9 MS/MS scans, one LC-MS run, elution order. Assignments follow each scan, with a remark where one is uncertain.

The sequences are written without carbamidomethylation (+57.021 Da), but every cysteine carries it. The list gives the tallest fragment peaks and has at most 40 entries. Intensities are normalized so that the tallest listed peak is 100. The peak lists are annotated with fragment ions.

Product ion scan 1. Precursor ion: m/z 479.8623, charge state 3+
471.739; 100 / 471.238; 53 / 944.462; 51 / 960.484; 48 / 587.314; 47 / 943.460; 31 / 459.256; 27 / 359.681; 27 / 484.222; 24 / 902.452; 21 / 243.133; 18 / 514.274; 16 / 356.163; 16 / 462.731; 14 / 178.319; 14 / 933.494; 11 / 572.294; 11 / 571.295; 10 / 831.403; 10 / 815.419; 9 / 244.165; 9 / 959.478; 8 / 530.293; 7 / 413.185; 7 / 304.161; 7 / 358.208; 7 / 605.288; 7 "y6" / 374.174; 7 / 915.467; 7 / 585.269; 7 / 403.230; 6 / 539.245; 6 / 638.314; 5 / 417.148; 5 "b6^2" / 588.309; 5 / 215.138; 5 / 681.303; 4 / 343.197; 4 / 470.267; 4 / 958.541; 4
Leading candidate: MHCPFCGANDTK (0.60)
Likely interfering peptide: ELMGATNPK, charge 2, m/z 480.75; its peaks: b2 243.133, y2 244.165, y3 358.208, b3 374.174, y4 459.256, y5 530.293, y6 587.314

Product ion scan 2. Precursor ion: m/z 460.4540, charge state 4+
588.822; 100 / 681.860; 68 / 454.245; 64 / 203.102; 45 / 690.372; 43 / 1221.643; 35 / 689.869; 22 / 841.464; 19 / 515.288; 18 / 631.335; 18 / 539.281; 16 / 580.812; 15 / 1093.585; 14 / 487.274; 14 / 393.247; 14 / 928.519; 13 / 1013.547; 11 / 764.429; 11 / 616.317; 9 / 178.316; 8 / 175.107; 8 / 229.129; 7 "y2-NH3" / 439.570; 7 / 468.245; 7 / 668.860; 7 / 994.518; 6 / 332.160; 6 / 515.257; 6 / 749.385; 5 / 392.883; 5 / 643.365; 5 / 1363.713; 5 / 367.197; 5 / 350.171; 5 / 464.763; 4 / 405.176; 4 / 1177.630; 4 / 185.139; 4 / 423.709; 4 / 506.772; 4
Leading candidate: LDHMMGNEHQGEVDRA (0.60)

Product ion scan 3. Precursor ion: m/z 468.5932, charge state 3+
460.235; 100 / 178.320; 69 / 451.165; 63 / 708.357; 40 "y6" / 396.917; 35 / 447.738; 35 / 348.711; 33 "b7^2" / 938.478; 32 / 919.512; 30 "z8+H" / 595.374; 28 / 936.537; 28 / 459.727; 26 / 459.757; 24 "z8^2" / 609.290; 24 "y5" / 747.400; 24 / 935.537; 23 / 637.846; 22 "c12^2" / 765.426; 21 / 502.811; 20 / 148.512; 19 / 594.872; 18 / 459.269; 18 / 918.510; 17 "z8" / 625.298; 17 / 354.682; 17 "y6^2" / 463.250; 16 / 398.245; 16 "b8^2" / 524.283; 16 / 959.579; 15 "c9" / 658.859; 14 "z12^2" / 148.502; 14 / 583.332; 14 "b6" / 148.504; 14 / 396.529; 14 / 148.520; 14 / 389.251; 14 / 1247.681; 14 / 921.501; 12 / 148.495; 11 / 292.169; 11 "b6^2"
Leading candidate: ARGGQLIVFADEK (0.99)

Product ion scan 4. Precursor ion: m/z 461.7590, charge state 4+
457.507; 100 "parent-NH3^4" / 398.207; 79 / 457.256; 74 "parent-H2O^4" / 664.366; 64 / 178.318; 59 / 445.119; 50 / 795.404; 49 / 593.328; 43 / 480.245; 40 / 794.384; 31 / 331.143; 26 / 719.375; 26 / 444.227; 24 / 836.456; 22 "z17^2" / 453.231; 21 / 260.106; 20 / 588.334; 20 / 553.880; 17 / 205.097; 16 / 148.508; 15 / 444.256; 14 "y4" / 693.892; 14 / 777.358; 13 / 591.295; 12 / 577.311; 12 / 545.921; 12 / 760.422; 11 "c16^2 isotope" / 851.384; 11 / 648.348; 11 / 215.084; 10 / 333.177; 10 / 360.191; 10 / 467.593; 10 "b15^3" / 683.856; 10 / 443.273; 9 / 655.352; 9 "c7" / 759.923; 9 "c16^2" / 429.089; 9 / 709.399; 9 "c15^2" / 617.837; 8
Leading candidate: VGHGTSVSLHGLALATAPR (0.60)
Likely interfering peptide: GAMALFGEK, charge 2, m/z 462.24; its peaks: b3 260.106, b4 331.143, y3 333.177, b5 444.227, y4 480.245, b6 591.295, y5 593.328, y6 664.366, b8 777.358, y7 795.404

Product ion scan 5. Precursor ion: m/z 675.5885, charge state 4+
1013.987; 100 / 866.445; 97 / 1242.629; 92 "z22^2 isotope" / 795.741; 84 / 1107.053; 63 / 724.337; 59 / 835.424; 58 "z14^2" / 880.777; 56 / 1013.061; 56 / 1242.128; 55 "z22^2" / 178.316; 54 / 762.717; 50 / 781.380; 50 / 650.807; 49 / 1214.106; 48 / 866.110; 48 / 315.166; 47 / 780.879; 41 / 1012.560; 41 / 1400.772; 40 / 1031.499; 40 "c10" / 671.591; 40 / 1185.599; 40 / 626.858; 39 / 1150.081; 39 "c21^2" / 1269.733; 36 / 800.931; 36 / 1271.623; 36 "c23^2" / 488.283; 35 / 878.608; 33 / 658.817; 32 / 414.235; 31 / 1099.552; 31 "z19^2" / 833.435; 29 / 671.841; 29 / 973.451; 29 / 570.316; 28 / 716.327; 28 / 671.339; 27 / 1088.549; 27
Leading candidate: EAGLDLDGKDEHGQTFVDLIKDQR (0.60)

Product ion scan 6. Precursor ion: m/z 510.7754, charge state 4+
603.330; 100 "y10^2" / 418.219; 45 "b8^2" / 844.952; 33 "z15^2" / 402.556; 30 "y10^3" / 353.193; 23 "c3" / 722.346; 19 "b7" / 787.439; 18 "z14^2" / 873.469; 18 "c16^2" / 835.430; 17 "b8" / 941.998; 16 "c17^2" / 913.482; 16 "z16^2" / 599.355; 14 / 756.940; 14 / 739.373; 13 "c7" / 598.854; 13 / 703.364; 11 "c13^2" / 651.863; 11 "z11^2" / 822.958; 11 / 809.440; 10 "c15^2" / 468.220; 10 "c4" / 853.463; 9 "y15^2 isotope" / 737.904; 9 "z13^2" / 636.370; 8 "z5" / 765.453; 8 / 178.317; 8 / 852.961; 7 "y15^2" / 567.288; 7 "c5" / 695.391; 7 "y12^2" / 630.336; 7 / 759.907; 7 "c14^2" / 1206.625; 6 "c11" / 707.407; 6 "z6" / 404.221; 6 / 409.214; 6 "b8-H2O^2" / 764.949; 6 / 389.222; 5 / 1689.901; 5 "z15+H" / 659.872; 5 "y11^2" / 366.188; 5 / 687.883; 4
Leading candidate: TPHDVTALPAWQALVQHR (0.99)

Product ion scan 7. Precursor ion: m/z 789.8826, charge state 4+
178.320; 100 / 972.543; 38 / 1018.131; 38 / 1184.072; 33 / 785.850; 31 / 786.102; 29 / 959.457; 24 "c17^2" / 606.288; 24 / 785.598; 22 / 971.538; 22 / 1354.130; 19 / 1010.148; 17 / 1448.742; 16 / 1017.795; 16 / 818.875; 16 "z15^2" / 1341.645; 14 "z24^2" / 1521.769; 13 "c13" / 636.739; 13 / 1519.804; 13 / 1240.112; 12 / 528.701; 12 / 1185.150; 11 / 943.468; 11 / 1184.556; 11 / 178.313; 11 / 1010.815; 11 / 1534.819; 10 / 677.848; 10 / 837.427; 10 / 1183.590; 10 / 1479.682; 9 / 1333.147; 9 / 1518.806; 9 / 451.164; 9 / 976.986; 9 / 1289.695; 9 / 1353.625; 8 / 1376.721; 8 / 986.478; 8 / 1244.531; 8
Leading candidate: TVEERDIQLFAAMSGDHNPVHLDAEYAK (0.60)

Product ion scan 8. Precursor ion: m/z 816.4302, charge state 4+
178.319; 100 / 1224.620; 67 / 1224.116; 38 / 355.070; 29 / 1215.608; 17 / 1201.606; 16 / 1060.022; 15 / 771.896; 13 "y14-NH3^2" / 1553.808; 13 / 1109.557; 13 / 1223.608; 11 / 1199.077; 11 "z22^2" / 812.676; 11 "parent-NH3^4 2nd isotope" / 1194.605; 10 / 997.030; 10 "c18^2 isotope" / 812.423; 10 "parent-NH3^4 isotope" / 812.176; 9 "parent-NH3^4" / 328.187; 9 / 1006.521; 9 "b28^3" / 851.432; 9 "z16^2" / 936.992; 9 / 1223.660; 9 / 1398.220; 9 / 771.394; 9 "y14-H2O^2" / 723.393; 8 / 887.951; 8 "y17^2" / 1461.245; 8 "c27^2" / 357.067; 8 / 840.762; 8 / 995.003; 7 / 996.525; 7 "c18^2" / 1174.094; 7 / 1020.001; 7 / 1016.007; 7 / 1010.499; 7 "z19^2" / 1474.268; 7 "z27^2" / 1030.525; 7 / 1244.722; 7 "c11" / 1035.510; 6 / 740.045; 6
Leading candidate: ALDKPVLITEFNFGSADRGPFWGGVTQLAR (0.90)

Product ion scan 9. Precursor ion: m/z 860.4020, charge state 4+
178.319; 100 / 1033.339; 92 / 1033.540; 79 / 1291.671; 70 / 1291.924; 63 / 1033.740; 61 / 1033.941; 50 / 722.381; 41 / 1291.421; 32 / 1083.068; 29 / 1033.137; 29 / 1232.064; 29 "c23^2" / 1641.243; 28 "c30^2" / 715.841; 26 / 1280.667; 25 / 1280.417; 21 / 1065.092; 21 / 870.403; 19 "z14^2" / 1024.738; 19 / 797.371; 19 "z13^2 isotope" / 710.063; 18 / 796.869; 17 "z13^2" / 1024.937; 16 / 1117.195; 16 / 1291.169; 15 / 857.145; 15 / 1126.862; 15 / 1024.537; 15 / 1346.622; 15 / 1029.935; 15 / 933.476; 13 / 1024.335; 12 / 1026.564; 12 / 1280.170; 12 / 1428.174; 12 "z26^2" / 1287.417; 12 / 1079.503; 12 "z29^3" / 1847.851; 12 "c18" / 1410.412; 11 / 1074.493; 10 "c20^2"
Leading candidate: DAHPM(ox)AVMCGVVGALSAFYHDSLDINNPQHR (0.50); or DAHPMAVM(ox)CGVVGALSAFYHDSLDINNPQHR (0.10)
Too few site-determining ions to place the modification firmly.

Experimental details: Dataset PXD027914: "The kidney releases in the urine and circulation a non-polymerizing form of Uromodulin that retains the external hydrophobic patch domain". Sample details: organism: Homo sapiens; method: Orbitrap Fusion Lumos, trypsin digest, EThcD. Protein digestion was performed with trypsin. Fragmentation used: EThcD.